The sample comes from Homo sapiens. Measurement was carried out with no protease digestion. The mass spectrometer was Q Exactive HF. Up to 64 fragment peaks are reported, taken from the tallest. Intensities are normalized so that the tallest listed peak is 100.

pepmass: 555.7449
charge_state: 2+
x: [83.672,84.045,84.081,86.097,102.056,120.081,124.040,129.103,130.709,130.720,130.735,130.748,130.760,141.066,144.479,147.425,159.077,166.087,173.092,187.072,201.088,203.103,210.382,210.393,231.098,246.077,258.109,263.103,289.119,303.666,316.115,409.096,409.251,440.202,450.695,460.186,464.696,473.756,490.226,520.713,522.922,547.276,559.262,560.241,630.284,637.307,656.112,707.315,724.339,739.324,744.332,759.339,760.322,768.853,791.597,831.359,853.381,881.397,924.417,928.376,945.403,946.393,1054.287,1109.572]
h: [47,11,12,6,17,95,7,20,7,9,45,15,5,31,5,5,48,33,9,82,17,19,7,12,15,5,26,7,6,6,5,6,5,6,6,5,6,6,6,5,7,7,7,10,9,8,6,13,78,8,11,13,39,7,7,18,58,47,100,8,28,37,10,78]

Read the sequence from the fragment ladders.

Given a precursor m/z of 555.7449 and a charge of 2+, the neutral mass equals 1109.475 Da.

From a start of water plus a proton (19.018), the y ions read from the C-terminal end:
y1 166.087: +147.069 = F
y? 637.307: +471.220 = a stretch of undetermined residues
y? 724.339: +87.032 = S
y? 853.381: +129.042 = E
y? 924.417: +71.036 = A
MH+ minus the last y ion: 186.07 = a gap (could be W, or A + D, or E + G, in either order)

b-ion series, N-terminus onward, starting at 1.007 (a proton):
b? 187.072: +186.065 = a gap (could be W, or A + D, or E + G, in either order)
b? 258.109: +71.037 = A
b? 630.284: +372.175 = possibly W + W
b? 744.332: +114.048 = N
b? 831.359: +87.027 = S
b? 945.403: +114.044 = N
MH+ minus water minus the last b ion: 147.07 = F

Joining the ladders at b 630.284 and y 637.307: 156.10 = R

Partial sequence: [186.065]AESRNSNF.

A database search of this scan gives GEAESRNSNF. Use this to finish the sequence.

GE weighs 186.064, for the gap of 186.065.
Whole peptide: calculated 1109.474 Da, measured 1109.475.

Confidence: 99%
What each peak is:
y1+	166.087
y5+	637.307
y6+	724.339
y7+	853.381
y8+	924.417
b2+	187.072
b3+	258.109
b6+	630.284
b7+	744.332
b8+	831.359
b9+	945.403
y2-NH3+	263.103
y6-NH3+	707.315
b9-NH3+	928.376
b9-NH3++	464.696
a2+	159.077
internal EA-CO	173.092
internal EA	201.088
immonium E-H2O	84.045
immonium E	102.056
immonium F	120.081